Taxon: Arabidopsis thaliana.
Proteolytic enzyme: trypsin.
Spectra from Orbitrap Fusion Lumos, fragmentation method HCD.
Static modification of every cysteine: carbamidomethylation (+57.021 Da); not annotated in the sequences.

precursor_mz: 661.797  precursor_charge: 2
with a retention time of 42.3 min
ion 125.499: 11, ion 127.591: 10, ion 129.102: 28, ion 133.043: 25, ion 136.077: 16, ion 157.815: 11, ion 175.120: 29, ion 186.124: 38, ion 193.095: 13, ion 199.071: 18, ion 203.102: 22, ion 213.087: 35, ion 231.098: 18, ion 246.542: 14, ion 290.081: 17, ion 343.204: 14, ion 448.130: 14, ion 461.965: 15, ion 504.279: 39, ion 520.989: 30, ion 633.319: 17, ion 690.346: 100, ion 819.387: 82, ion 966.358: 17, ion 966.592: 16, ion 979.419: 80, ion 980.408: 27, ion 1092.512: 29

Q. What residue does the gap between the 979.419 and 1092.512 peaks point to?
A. Gap of 113.093 observed, consistent with residue mass 113.084 for leucine or isoleucine (L/I).

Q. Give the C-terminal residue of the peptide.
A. Arginine (R)

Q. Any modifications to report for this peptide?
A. Modifications to report: none.

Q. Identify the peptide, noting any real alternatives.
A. {"ETLCEGESLER": "99%"}

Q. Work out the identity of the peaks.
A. 690.346 y6, 819.387 y7, 979.419 y8, 504.279 y4, 213.087 b2-H2O, 1092.512 y9, 175.120 y1, 133.043 immonium C(cam), 203.102 a2, 231.098 b2, 633.319 y5, 290.081 internal CE

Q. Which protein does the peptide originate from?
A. (thale cress) hypothetical protein (AT9943_LOCUS9299, A0A7G2EFV0), residues 136 to 146 (other genes whose proteins hold it: 1).

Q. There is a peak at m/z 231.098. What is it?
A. Peak m/z 231.098 -> b2: the first 2 residues (ET), charge 1+.

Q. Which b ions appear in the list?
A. b2.

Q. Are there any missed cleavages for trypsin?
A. Missed cleavages: none.